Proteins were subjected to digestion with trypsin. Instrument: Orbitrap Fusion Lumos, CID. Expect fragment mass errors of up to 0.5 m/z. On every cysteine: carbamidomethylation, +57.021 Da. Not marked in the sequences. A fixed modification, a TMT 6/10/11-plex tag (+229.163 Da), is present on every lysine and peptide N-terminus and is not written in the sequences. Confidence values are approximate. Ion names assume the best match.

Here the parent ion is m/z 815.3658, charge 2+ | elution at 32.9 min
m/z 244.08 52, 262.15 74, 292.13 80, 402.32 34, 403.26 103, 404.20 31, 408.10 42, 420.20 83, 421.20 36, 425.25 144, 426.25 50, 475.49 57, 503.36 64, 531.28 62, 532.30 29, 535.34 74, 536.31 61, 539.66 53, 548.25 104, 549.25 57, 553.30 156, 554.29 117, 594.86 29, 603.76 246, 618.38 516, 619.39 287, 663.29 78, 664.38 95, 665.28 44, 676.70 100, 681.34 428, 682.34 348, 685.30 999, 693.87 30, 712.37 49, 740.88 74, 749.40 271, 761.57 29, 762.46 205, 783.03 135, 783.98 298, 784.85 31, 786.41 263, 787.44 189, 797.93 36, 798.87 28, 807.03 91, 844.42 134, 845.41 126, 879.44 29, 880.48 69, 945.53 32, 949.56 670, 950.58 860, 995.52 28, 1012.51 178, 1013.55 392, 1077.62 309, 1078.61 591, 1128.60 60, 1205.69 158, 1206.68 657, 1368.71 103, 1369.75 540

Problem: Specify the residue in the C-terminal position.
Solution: Residue: aspartate (D).

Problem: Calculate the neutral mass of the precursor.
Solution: First m/z − 1.00728, then × 2: 1628.717 Da.

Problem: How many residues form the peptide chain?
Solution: The peptide is 12 residues long.

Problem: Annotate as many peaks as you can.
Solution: y2 262.15, y3 425.25, y4 553.30, y5 681.34, y6 844.42, y8 1012.51, b3 503.36, b4 618.38, b6 786.41, b7 949.56, b8 1077.62, b9 1205.69, b10 1368.71, y2-H2O 244.08, y4-H2O 535.34, y5-H2O 663.29, y5-NH3 664.38, y8-NH3 995.52, a3 475.49, y3 isotope 426.25, y5-NH3 isotope 665.28

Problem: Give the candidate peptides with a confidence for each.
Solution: GESDPAYQQYQD
Confidence in the match: 0.99

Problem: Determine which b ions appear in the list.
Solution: b3, b4, b6, b7, b8, b9 and b10.

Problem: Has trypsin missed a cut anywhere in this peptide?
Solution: Zero.

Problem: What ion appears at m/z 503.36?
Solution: The peak at m/z 503.36 comes from b3, that is, the first 3 residues (GES), charge 1+.